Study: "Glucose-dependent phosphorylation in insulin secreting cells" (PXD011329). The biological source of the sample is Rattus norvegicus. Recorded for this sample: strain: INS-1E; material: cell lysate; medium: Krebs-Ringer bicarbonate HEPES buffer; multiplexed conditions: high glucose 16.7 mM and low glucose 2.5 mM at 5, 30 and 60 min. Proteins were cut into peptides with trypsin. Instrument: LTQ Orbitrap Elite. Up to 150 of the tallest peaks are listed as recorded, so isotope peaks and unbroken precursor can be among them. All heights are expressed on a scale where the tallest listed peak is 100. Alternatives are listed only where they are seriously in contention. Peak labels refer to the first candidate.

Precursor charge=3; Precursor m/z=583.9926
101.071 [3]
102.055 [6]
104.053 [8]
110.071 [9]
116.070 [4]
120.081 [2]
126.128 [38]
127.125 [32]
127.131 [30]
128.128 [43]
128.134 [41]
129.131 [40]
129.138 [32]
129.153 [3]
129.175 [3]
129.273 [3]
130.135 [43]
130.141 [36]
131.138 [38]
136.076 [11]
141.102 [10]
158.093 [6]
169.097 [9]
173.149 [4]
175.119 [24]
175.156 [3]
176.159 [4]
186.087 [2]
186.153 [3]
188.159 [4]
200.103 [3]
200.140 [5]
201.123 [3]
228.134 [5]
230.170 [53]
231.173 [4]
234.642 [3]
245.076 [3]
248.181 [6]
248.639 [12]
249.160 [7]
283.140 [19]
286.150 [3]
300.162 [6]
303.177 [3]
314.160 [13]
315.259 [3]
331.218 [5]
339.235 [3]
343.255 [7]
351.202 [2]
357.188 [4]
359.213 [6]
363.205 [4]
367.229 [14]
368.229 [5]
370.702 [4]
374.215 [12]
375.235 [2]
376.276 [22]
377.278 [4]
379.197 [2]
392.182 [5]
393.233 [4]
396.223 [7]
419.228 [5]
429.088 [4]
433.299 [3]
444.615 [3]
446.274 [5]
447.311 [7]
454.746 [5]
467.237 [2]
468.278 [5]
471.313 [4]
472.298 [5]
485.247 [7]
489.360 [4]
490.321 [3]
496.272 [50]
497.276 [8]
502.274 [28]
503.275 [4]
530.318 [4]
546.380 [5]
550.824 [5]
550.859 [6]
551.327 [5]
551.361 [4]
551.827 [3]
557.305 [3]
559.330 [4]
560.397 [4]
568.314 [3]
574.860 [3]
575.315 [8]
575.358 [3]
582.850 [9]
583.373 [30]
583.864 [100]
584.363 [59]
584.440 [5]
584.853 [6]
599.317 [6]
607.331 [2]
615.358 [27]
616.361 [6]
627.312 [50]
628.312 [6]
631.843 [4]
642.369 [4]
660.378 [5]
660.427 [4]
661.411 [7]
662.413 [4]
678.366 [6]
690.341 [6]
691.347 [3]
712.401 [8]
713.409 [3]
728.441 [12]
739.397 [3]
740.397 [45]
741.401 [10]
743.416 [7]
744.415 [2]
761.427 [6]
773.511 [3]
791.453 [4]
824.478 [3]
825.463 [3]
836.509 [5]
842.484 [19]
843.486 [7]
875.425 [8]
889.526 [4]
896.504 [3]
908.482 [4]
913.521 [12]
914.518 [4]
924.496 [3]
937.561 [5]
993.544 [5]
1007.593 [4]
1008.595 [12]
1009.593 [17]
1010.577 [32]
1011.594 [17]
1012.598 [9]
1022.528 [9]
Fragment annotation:
mz,ion
230.170,tag ion
496.272,b2+
627.312,b3+
740.397,b4+
128.128,reporter ion
130.135,reporter ion
128.134,reporter ion
129.131,reporter ion
126.128,reporter ion
131.138,reporter ion
130.141,reporter ion
127.125,reporter ion
129.138,reporter ion
1010.577,y9+
127.131,reporter ion
502.274,y4+
615.358,y5+
175.119,y1+
842.484,y7+
283.140,PAN internal
367.229,b1+
314.160,b3++
913.521,y8+
248.639,b2++
374.215,y3+
728.441,y6+
741.401,b4+ isotope
141.102,PA-CO internal
110.071,immonium H
169.097,PA internal
1022.528,b7+
712.401,a4+
497.276,b2+ isotope
104.053,immonium M
485.247,y4-NH3+
396.223,LPAN internal
843.486,y7+ isotope
599.317,a3+
628.312,b3+ isotope
616.361,y5+ isotope
158.093,y1-NH3+
102.055,immonium E
200.140,NL-CO internal
419.228,b5++
368.229,b1+ isotope
468.278,a2+
228.134,NL internal
993.544,y9-NH3+
454.746,b6++
914.518,y8+ isotope
908.482,b6+
503.275,y4+ isotope
231.173,tag ion isotope
370.702,b4++
357.188,y3-NH3+
286.150,y2-NH3+
101.071,immonium Q
713.409,a4+ isotope
339.235,a1+
825.463,y7-NH3+
200.103,QA internal
568.314,b8++
303.177,y2+
186.087,AN internal
Potential peptides:
1) (tmt)-HEMLPANLIQAQR	confident
Modifications: a TMT 6/10/11-plex tag on the N-terminus; Chemical formula: C73[13C]4H129N22[15N]O21S; Precursor mass error: +0.1 ppm; Explained intensity: 62%; Bonds covered: 12 of 12; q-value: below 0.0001; Measured neutral mass: 1748.956 Da; Order not shown by the fragments: none